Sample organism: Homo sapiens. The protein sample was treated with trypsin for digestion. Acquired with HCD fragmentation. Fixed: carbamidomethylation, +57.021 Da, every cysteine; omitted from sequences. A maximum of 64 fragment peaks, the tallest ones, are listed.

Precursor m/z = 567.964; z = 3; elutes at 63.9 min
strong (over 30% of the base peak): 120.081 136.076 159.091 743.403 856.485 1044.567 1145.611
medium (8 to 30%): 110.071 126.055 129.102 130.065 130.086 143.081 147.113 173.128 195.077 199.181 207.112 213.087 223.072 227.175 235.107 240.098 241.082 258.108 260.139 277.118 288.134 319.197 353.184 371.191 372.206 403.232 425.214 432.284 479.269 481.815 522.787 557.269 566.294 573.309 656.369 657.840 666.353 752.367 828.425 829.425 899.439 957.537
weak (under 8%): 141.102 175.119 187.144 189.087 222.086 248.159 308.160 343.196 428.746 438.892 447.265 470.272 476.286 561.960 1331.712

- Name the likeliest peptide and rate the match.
  (ac)-QSIWTSTISSHLATK
Confidence: almost certain

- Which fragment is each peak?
  y(7) at 743.403 | immonium W at 159.091 | y(10) at 1044.567 | y(11) at 1145.611 | y(8) at 856.485 | y(12)(2+) at 666.353 | y(11)(2+) at 573.309 | y(6) at 656.369 | y(9) at 957.537 | b(2)-18 at 240.098 | y(10)(2+) at 522.787 | y(1) at 147.113 | y(1)-18 at 129.102 | y(12)-17(2+) at 657.840 | b(2) at 258.108 | internal-WT at 288.134 | b(3) at 371.191 | y(3) at 319.197 | y(4) at 432.284 | a(1) at 143.081 | y(7)(2+) at 372.206 | b(3)-18 at 353.184 | internal-WT-28 at 260.139 | b(4) at 557.269 | y(1)-17 at 130.086 | y(9)(2+) at 479.269 | internal-ISSH at 425.214 | b(2)-17 at 241.082 | immonium H at 110.071 | y(8)(2+) at 428.746 | y(2) at 248.159 | p-18(3+) at 561.960 | internal-TS at 189.087 | a(3) at 343.196 | y(9)-18(2+) at 470.272

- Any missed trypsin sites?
  No, none.

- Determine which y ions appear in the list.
  y1, y2, y3, y4, y6, y7, y8, y9, y10, y11 and y12.

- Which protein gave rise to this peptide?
  Dihydropteridine reductase (QDPR, P09417), residues 110 to 124.